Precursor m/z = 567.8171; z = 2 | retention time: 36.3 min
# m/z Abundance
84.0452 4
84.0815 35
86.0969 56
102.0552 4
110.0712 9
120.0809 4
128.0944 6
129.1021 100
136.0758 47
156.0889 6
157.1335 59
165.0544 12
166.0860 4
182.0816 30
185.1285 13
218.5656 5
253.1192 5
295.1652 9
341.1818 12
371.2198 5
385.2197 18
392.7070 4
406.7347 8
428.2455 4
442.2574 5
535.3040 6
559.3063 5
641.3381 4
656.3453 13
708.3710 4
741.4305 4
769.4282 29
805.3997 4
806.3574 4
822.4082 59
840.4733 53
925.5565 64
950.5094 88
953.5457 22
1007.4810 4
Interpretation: ALKNRQELY
P(correct): 99%
Modified residues: none
Chemical formula: C50H83N15O15
Theoretical neutral mass: 1133.6193 Da
Precursor mass error: +0.3 ppm
Bonds covered: 5 of 8
Organism: Homo sapiens
Stretches of unproven order: A1-L2, R5-E7
Labelled peaks:
84.0452 immonium E-H2O
84.0815 immonium K-NH3
86.0969 immonium L/I
102.0552 immonium E
136.0758 immonium Y
157.1335 a2
182.0816 y1
185.1285 b2
295.1652 y2
559.3063 precursor-NH3++
708.3710 y5
805.3997 y6-NH3
822.4082 y6
840.4733 b7
925.5565 a8
950.5094 y7
953.5457 b8

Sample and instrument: Species: Homo sapiens. Experimental condition: extract: MHC class I immunoprecipitated peptides. No digest: the peptides were measured without adding a protease. Source instrument: orbitrap.